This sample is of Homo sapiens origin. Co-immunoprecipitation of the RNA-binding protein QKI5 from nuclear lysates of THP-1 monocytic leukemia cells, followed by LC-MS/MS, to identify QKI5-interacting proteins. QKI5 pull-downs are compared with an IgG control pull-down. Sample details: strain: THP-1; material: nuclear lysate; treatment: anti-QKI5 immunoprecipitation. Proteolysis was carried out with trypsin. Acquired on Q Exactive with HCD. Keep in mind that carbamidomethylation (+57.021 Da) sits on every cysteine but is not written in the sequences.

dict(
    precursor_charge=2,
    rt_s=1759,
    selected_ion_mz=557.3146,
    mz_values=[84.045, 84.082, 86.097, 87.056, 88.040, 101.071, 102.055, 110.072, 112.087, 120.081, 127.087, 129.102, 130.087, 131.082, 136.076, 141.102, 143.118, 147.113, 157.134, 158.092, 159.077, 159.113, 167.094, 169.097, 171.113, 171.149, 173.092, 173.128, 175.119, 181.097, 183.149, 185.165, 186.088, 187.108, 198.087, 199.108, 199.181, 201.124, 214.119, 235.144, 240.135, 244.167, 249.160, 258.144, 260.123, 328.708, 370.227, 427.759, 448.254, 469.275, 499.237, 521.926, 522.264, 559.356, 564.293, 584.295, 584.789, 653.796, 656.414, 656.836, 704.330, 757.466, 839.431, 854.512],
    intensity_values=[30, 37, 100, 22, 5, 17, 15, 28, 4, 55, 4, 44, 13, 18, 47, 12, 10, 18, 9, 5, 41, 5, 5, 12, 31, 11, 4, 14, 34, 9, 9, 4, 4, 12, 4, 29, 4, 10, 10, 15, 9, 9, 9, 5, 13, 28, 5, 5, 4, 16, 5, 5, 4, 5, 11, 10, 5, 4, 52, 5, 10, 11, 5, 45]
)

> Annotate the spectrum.
- imm L/I, 86.097
- imm R-NH3, 112.087
- a(2), 131.082
- y(1)-NH3, 158.092
- b(2), 159.077
- y(1), 175.119
- b(3), 260.123
- y(6)++, 328.708
- y(7)-H2O++, 370.227
- y(8)++, 427.759
- y(9)-H2O++, 469.275
- y(5), 559.356
- y(6), 656.414
- y(7), 757.466
- y(8), 854.512

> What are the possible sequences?
SATPTPTVIAR (almost certain, 99%)

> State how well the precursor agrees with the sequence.
-3.9 ppm, based on a calculated m/z of 557.3168.

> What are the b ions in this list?
b2 and b3.